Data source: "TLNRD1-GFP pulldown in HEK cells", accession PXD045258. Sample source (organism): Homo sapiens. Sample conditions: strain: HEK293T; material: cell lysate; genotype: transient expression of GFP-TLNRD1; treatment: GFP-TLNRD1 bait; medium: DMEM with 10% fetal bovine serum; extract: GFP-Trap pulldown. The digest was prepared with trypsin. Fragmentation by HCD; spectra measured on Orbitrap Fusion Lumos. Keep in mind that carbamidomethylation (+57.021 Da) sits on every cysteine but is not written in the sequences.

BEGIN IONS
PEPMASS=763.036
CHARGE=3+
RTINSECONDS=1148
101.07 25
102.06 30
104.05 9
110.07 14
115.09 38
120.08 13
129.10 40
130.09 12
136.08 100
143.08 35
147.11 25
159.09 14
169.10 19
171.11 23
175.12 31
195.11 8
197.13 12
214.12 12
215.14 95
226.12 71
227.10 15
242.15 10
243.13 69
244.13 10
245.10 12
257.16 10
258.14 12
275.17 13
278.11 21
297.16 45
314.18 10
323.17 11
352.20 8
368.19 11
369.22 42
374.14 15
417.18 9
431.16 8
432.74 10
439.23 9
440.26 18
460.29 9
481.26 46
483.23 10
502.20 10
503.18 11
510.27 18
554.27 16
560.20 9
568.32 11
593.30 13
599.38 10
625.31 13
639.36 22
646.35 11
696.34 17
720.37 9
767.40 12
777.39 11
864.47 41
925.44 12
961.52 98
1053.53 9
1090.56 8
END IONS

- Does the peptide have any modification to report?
  Yes, the peptide is modified: oxidation on M11.

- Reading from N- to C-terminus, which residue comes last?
  R (arginine).

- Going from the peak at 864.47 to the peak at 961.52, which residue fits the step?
  The observed gap, 97.05, agrees with the residue mass of proline (P), 97.05.

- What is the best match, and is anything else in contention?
  AAAPQAWAGPM[Oxidation]EEPPQAQAPPR
Posterior probability: 99%

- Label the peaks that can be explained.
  {"175.12": "y1", "369.22": "y3", "440.26": "y4", "568.32": "y5", "639.36": "y6", "864.47": "y8", "432.74": "y8^2", "961.52": "y9", "481.26": "y9^2", "1090.56": "y10", "143.08": "b2", "214.12": "b3", "439.23": "b5", "510.27": "b6", "696.34": "b7", "352.20": "y3-NH3", "115.09": "a2", "226.12": "int(AGP)", "297.16": "int(APQ)", "323.17": "int(PPQ)", "368.19": "int(AAPQ)", "374.14": "int(PM[Oxidation]E)", "431.16": "int(GPM[Oxidation]E)", "483.23": "int(PQAW)", "503.18": "int(PM[Oxidation]EE)", "554.27": "int(PQAWA)", "593.30": "int(PPQAQA)", "101.07": "imm Q", "102.06": "imm E", "104.05": "imm M", "159.09": "imm W"}

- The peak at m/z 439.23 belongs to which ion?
  Identity of m/z 439.23: b5 - the first 5 residues (AAAPQ), charge 1+.

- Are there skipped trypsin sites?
  No site was missed.